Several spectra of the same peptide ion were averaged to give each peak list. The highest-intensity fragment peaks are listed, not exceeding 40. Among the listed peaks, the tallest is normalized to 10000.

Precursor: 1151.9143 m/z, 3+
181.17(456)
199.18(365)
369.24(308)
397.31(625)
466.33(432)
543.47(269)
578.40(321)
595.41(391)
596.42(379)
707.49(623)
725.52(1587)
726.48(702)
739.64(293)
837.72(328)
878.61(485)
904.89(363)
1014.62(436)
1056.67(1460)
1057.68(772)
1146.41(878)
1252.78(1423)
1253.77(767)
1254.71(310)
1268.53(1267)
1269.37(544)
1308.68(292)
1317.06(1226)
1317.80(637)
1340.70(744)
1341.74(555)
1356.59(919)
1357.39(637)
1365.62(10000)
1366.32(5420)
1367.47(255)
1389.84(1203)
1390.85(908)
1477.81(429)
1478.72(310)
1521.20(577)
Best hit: QLGDPTLPPGGEASPFAAVSGDHPVPEISSPTAVR
ID confidence: 90%
Not ruled out: none
Modified residues: none
Intensity explained: 63%
Interpreted peaks:
543.47 → y5
1056.67 → y10
578.40 → y11^2+
1252.78 → y12
1389.84 → y13
1268.53 → y26^2+
1317.06 → y27^2+
1365.62 → y28^2+
1521.20 → y31^2+
725.52 → b7
397.31 → b4-NH3
595.41 → b6-NH3
707.49 → b7-H2O
1356.59 → y28-H2O^2+ or y28-NH3^2+
726.48 → b7 M+1
1057.68 → y10 M+1
1253.77 → y12 M+1
1390.85 → y13 M+1

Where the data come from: In terms of species, the sample is from Zea mays. Fragmentation by HCD. Low-resolution MS/MS; allow 0.5 m/z on fragment masses.